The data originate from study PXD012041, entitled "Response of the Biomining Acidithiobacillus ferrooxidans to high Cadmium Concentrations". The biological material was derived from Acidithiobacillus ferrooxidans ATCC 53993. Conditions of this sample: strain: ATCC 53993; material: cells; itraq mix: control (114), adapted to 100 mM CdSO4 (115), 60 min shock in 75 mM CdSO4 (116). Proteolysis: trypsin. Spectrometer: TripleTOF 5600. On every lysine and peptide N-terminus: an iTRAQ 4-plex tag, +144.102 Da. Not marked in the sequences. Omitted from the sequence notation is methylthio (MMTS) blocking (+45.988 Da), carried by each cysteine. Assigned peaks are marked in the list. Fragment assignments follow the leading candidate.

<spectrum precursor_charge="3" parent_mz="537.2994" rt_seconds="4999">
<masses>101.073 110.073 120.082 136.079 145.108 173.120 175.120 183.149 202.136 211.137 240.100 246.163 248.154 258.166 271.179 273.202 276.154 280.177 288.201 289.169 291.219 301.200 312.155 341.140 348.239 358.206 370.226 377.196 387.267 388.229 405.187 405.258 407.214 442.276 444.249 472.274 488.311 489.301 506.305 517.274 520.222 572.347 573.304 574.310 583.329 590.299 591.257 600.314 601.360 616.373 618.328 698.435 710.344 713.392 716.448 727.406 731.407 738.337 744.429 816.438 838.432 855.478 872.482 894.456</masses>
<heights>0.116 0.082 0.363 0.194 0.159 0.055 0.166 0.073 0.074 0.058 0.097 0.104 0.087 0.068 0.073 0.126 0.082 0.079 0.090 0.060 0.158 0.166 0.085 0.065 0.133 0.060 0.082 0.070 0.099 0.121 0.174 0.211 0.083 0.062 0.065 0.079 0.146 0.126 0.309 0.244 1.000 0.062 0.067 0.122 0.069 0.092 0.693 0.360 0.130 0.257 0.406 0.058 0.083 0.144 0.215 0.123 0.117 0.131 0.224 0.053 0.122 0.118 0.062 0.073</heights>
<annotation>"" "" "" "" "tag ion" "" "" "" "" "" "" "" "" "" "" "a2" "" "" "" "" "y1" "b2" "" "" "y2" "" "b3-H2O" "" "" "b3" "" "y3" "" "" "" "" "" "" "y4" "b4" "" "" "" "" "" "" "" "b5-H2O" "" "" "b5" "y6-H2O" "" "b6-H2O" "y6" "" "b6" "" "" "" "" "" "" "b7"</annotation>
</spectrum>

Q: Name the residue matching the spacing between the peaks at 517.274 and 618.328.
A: With a residue mass of 101.048, threonine (T) matches the gap of 101.054.

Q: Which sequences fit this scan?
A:
1) GVSETIYPLTGGK, probability 0.99

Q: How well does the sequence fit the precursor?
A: The expected m/z is 537.3062, making the error -12.6 ppm.

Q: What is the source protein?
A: Peroxiredoxin (DN052_08915, A0A2W1K1Q6), residues 55 to 67.